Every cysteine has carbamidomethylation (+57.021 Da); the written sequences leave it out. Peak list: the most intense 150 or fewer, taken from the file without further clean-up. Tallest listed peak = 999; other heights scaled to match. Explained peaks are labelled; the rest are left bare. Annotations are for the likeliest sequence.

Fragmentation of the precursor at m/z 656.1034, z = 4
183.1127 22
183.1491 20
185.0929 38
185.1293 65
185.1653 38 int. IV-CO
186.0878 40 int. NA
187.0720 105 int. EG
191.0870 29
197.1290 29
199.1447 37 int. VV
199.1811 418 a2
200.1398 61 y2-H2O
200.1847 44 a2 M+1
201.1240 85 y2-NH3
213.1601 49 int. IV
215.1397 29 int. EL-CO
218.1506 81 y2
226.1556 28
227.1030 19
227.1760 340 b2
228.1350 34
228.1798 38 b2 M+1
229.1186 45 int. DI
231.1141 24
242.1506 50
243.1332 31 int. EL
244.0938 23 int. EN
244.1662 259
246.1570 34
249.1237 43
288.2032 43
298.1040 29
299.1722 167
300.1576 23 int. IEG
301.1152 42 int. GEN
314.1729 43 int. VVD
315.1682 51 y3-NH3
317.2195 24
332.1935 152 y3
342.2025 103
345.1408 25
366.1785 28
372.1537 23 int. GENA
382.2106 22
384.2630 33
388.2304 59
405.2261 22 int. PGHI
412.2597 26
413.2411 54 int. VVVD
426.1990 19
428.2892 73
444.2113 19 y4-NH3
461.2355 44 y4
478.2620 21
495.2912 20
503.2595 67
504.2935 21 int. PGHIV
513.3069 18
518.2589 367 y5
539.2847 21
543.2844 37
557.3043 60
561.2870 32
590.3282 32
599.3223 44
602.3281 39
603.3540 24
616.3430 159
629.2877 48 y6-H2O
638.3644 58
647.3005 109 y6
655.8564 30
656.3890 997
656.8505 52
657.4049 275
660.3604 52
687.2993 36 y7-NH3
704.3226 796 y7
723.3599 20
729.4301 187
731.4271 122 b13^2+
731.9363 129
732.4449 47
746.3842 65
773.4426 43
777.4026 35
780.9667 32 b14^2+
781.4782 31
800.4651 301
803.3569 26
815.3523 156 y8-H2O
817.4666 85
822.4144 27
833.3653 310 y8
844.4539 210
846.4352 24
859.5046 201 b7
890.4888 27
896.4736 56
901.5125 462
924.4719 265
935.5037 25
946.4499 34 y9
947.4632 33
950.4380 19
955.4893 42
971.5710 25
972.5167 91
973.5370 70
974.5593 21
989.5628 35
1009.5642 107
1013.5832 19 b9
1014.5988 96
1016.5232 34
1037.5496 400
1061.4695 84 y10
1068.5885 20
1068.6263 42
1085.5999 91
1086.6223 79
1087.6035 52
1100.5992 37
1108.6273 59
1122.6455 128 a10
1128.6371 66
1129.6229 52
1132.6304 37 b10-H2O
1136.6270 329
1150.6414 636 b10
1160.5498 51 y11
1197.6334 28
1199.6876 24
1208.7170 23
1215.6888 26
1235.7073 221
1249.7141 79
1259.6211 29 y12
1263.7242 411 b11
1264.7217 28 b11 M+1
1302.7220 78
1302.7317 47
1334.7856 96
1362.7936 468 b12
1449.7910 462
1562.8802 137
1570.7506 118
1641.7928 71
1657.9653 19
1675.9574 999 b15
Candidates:
#1 ILFSELRPGHIVVVDIEGEGENAK: 0.99
Modifications: none | Elemental formula: C117H189N31O37 | Error: -0.6 ppm | Share of listed intensity explained: 45% | Cleavages seen: 16 of 23 | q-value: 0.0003 | Neutral mass: 2620.384 Da

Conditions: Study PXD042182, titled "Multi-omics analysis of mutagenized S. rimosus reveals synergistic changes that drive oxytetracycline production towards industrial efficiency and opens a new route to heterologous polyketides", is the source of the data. Sample: Streptomyces rimosus subsp. rimosus. Experimental condition: material: cells. For digestion, trypsin was used. Spectrometer: Q Exactive HF. Fragments with a clear isotope pattern were recalculated as singly charged ions.